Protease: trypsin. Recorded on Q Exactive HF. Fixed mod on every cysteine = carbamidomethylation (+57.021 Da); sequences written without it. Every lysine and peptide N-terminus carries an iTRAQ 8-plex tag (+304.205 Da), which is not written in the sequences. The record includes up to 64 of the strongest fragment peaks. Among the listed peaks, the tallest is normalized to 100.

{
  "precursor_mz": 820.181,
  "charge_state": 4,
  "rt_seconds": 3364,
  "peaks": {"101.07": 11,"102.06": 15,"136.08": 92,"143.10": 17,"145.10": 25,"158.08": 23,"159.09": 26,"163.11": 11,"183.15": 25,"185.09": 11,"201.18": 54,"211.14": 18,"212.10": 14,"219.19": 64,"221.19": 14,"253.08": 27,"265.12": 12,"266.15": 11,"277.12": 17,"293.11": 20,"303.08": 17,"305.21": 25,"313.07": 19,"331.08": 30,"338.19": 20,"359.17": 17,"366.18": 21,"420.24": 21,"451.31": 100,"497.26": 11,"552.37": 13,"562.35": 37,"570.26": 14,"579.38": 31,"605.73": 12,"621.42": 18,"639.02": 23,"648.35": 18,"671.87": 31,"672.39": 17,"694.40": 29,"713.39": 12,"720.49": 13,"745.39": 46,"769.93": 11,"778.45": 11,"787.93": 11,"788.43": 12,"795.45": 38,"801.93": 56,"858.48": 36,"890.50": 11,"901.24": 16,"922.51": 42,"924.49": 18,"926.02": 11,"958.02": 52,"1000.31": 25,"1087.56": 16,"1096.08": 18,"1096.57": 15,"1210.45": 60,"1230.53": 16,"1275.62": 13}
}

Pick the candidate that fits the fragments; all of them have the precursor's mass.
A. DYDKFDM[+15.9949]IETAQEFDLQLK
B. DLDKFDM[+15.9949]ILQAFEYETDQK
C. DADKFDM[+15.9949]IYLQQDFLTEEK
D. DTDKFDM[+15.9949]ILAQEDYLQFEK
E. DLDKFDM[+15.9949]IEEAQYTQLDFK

B, that is, DLDKFDM[+15.9949]ILQAFEYETDQK.

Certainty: secure, 99%
Fragment matches:
- Q immonium, 101.07
- E immonium, 102.06
- Y immonium, 136.08
- int. EY-CO, 265.12
- int. FE, 277.12
- int. EY, 293.11
- whole tag, 305.21
- b1, 420.24
- y1, 451.31
- y2-NH3, 562.35
- y2, 579.38
- b3, 648.35
- b6²⁺, 671.87
- y3, 694.40
- b7²⁺, 745.39
- y4, 795.45
- b8²⁺, 801.93
- b9²⁺, 858.48
- b10²⁺, 922.51
- y5, 924.49
- b11²⁺, 958.02
- y6, 1087.56
- b13²⁺, 1096.08